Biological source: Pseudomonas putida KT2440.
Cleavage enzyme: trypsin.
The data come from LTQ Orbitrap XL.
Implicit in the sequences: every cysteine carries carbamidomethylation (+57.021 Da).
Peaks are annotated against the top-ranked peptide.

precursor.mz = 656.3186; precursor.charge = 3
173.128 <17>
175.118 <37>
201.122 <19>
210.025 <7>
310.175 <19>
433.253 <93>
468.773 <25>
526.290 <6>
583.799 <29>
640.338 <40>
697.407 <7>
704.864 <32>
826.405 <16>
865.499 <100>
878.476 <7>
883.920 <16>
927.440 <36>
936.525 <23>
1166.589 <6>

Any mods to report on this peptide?
None to report.

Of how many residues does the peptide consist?
The peptide has 18 residues.

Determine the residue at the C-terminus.
The residue is arginine (R).

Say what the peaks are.
173.13 a2
175.12 y1
201.12 b2
433.25 y8^2+
468.77 y9^2+
526.29 y10^2+
583.80 y11^2+
640.34 y12^2+
697.41 y6
704.86 y13^2+
826.41 y15^2+
865.50 y8
883.92 y16^2+
927.44 y17^2+
936.53 y9
1166.59 y11

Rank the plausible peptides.
1. LSDNEELDDAPASAHVKR: 0.99